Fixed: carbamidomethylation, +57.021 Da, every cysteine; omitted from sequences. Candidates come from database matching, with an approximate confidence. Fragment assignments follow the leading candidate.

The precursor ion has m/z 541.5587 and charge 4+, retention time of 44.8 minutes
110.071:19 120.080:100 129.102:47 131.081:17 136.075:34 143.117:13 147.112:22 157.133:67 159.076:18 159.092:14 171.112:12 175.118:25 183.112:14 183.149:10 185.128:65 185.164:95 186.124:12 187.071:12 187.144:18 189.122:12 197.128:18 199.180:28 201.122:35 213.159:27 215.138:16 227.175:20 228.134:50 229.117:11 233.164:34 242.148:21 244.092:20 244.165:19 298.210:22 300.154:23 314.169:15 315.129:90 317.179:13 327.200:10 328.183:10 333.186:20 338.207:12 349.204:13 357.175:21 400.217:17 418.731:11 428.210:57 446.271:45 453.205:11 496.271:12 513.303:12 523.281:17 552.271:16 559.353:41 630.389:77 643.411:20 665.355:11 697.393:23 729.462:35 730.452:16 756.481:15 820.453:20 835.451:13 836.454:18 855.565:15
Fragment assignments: y1 +R 175.118, y3 +TG 333.186, y4 +I 446.271, y5 +I 559.353, y6 +A 630.389, y7 +V 729.462, b2 +LV 213.159, b3 +D 328.183, b6 +LSH 665.355, a2 185.164, int(AII) 298.210, int(DAQ) 315.129, int(DLSH) 453.205, imm H 110.071
Possible identities:
1. LVDLSHVIDKDAQVAIITGR | 0.90
Modifications: none
Chemical formula: C95H163N27O30
Calculated monoisotopic mass: 2162.2059 Da
Mass error: -0.1 ppm
Share of listed intensity explained: 32%
Cleavages seen: 9 of 19
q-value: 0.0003
Stretches of unproven order: L1-V2, L4-H6, V7-Q13, T18-G19

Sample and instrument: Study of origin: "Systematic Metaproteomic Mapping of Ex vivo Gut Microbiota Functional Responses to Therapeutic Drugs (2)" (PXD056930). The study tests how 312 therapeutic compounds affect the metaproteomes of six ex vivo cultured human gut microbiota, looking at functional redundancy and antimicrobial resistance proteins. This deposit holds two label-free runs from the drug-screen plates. Sample details: organism: human gut metagenome; material: feces (ex vivo cultured gut microbiota). Proteins were cut into peptides with trypsin. Which instrument and fragmentation? Orbitrap Exploris 480 and HCD.